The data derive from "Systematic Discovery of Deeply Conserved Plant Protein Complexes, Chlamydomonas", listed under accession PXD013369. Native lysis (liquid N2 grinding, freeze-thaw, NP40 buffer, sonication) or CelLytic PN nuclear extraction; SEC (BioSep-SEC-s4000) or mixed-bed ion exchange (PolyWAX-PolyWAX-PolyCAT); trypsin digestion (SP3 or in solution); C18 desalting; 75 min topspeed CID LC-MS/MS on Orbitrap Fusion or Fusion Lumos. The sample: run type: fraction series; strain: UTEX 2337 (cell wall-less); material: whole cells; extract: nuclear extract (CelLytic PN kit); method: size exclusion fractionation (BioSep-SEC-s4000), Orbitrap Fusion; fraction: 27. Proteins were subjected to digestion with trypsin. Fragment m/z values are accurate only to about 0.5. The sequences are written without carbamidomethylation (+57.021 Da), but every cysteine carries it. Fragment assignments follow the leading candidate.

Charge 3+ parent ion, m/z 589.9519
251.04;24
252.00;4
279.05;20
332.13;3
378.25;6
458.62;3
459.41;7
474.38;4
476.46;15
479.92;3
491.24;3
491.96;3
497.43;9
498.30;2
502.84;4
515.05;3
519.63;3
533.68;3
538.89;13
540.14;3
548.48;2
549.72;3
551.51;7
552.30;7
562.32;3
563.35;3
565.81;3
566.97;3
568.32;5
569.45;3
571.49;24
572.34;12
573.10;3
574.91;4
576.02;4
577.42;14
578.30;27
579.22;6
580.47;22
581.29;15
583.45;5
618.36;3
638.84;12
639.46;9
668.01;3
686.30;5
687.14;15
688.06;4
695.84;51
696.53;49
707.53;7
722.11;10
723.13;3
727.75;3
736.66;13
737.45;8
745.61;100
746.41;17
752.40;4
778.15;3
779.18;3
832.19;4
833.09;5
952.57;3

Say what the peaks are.
538.89 y9^2+ | 638.84 y11^2+ | 695.84 y12^2+ | 745.61 y13^2+ | 497.43 y13^3+ | 279.05 b2 | 378.25 b3 | 736.66 y13-18^2+ | 251.04 a2

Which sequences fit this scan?
DYVNSLEAHLNEAHR (prob. 99%)

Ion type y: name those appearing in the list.
y9, y11, y12 and y13.

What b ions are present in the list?
b2 and b3.

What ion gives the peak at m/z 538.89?
That peak, m/z 538.89, is y9^2+: the last 9 residues (EAHLNEAHR), charge 2+.